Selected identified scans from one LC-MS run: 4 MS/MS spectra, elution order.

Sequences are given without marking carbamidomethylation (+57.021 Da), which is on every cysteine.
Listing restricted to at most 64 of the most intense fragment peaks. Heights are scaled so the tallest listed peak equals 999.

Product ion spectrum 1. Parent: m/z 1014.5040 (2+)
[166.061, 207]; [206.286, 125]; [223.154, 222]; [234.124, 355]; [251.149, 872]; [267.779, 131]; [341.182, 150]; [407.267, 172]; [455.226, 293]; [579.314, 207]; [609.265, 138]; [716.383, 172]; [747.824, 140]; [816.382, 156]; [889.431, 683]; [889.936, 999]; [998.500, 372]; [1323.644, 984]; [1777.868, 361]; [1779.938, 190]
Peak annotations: y3 +FLK (407.27) | y5 +GD (579.31) | y6 +H (716.38) | y9 +PNA (998.50) | y12 +PNN (1323.64) | y16 (1777.87) | y16^2+ (889.43) | b2 +LH (251.15) | a2 (223.15) | int(PDK) (341.18) | int(PDKN) (455.23) | y16^2+ isotope (889.94)
Call: LHPDKNPNNPNAHGDFLK (good)
Theoretical neutral mass: 2026.9973 Da | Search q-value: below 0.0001

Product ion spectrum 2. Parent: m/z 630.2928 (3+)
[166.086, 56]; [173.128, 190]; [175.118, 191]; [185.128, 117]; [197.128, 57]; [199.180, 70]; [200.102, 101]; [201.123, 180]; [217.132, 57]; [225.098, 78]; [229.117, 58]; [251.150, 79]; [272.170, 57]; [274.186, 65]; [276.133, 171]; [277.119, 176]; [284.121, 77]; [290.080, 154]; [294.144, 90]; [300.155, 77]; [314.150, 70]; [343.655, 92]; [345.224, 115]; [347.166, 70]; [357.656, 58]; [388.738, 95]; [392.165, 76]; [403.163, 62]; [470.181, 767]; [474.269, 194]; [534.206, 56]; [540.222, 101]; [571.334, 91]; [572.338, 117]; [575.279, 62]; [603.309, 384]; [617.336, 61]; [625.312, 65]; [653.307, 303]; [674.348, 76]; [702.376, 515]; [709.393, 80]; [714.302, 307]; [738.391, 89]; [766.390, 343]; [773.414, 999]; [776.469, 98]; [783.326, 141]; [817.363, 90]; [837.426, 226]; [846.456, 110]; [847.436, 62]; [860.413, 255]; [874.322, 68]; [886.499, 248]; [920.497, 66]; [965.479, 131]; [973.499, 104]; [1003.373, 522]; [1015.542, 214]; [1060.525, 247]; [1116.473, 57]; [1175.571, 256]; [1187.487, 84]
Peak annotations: y1 +R (175.12) | y2 +V (274.19) | y3 +A (345.22) | y4 +E (474.27) | y5 +E (603.31) | y6 +V (702.38) | y7 +A (773.41) | y8 +I (886.50) | y9 +E (1015.54) | y10 +C (1175.57) | b2 +HS (225.10) | b4 +MN (470.18) | b5^2+ +P (284.12) | b6 +F (714.30) | b6^2+ (357.66) | b8 +CE (1003.37) | b10 +IA (1187.49) | y11-NH3^2+ (653.31) | int(IA) (185.13) | int(VE) (229.12) | int(CE) (290.08) | int(AVE) (300.16) | int(CEI) (403.16)
Call: HSMNPFCEIAVEEAVR (firm)
Theoretical neutral mass: 1887.8608 Da | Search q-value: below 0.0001
Likely interfering peptide: SLSLGEVLDGDR, 2+, precursor 630.82. Ions: b2 (201.12) | y3 (347.17) | y5 (575.28) | y6 (674.35) | y8 (860.41) | y9 (973.50) | y10 (1060.53)

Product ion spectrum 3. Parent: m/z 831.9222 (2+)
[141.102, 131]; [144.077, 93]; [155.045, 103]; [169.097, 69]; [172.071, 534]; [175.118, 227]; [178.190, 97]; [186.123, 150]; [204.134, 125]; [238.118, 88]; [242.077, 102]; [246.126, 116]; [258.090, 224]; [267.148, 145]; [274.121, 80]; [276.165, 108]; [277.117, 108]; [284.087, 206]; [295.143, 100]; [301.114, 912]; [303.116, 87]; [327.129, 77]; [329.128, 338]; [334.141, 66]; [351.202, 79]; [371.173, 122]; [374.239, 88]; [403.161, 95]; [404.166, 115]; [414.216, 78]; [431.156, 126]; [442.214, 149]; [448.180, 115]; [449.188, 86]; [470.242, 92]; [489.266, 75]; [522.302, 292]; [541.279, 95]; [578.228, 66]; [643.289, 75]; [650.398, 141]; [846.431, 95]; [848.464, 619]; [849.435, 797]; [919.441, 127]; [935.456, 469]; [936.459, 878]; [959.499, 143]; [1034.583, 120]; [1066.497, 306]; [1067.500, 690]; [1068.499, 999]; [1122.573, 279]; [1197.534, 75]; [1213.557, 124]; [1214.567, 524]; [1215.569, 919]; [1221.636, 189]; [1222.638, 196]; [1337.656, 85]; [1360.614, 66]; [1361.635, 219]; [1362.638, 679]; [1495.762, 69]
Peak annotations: y2 +GK (204.13) | y4 +AV (374.24) | y5 +D (489.27) | y9 (959.50) | y10 +Y (1122.57) | y11 +V (1221.64) | b2 +AP (169.10) | b3 +C (329.13) | b4 +I (442.21) | b5 +V (541.28) | y2-H2O (186.12) | a2 (141.10) | a4 (414.22) | y11 isotope (1222.64)
Call: APCIVYIDEIDAVGK (good)
Theoretical neutral mass: 1661.8335 Da | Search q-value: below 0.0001
Likely interfering peptide: NGEFFMSPNDFVTR, 2+, precursor 830.87. Ions: b2 (172.07) | y1 (175.12) | y2 (276.17) | b3 (301.11) | b4 (448.18) | y4 (522.30) | y8 (935.46) | y9 (1066.50)

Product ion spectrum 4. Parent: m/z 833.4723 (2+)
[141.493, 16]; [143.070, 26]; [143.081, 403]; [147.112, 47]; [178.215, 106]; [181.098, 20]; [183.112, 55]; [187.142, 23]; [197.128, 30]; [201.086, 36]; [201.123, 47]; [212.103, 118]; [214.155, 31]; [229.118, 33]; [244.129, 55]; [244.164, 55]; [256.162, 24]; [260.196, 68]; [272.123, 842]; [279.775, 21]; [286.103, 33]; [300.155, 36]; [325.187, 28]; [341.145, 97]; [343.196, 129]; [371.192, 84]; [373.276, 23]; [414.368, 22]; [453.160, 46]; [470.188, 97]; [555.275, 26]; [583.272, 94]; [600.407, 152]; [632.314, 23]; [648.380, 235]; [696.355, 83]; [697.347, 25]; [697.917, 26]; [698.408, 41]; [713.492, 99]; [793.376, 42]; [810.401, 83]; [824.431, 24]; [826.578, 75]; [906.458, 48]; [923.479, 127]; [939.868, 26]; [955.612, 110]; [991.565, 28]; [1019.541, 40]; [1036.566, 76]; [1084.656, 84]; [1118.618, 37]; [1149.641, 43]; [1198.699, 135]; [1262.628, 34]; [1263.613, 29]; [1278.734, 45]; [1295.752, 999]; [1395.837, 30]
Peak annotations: y1 +K (147.11) | y2 +L (260.20) | y3 +L (373.28) | y5 +NL (600.41) | y6 +I (713.49) | y7 +L (826.58) | y8 +E (955.61) | y9 +E (1084.66) | y10 +N (1198.70) | y11 +P (1295.75) | y11^2+ (648.38) | y12^2+ +V (697.92) | b2 +AA (143.08) | b3 +E (272.12) | b4 +V (371.19) | y11-NH3 (1278.73) | a3 (244.13) | a4 (343.20) | int(VP) (197.13) | int(AE) (201.09) | int(EV-CO) (201.12) | int(PN) (212.10) | int(EV) (229.12) | int(AEV) (300.16) | int(PNE) (341.15) | int(PNEE) (470.19) | int(PNEEL) (583.27) | int(PNEELI) (696.36)
Call: AAEVPNEELINLLLK (firm)
Theoretical neutral mass: 1664.9349 Da | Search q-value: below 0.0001

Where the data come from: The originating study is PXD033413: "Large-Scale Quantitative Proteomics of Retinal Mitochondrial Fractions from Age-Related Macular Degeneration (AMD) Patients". The specimen is from Homo sapiens. Label-free quantitative proteomics of organelle (mitochondria)-enriched fractions of retinal pigment epithelium from human donor eyes, comparing donors without AMD (Minnesota Grading System stage 1) with donors with early AMD (stage 2). The aim is to find dysregulation of the RPE mitochondrial proteome during the transition from healthy aging to early AMD. The sample: material: retinal pigment epithelium, organelle-enriched fraction; clinical group: early AMD (Minnesota Grading System stage 2). Protease: trypsin. Acquisition instrument: Orbitrap Fusion Lumos.